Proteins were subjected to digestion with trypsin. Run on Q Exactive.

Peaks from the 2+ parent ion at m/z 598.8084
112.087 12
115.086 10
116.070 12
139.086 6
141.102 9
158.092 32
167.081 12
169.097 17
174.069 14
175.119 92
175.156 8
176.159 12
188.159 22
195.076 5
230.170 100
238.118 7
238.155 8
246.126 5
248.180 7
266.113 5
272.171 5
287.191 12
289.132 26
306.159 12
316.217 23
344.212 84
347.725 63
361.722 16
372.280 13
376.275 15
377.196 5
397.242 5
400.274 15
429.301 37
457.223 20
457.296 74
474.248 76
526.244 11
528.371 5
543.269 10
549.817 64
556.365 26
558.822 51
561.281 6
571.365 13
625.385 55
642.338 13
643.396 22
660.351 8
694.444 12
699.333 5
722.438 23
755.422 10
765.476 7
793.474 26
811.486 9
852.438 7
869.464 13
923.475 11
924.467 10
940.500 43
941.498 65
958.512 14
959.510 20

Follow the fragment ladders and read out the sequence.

The precursor m/z of 598.8084 at charge 2+ translates to a neutral mass of 1195.602 Da.

The y series is read from the C-terminus and starts from water plus a proton (19.018):
y1 175.119: +156.101 = R
y2 306.159: +131.040 = M
y3 377.196: +71.037 = A
y4 474.248: +97.052 = P
The whole peptide (MH+) lies 722.36 above the last y ion, matching an open gap

The b ladder begins at 1.007 (a proton) and is read from the N-terminus:
b1 344.212: +343.205 = N with the terminal +229.16
b2 457.296: +113.084 = L/I
b3 556.365: +99.069 = V

Joining the ladders at b 556.365 and y 474.248: 167.00 = S(+79.97)

This spectrum was matched to (tmt)-NLVS(ph)PAMR, which has a computed mass of 1195.599 Da. The mass differences alone cannot distinguish L from I.

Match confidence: near certain, 99%
Assigned peaks:
immonium R-17: 112.09
internal PA-28: 141.10
y1-17: 158.09
internal PA: 169.10
y1: 175.12
tag ion: 230.17
y2-17: 289.13
y2: 306.16
a1: 316.22
b1: 344.21
y3: 377.20
a2: 429.30
y4-17: 457.22
b2: 457.30
y4: 474.25
a3: 528.37
y5-98: 543.27
prec-98^2+: 549.82
b3: 556.37
b4-98: 625.39
y6-98: 642.34
b5-98: 722.44
y7-98: 755.42
b6-98: 793.47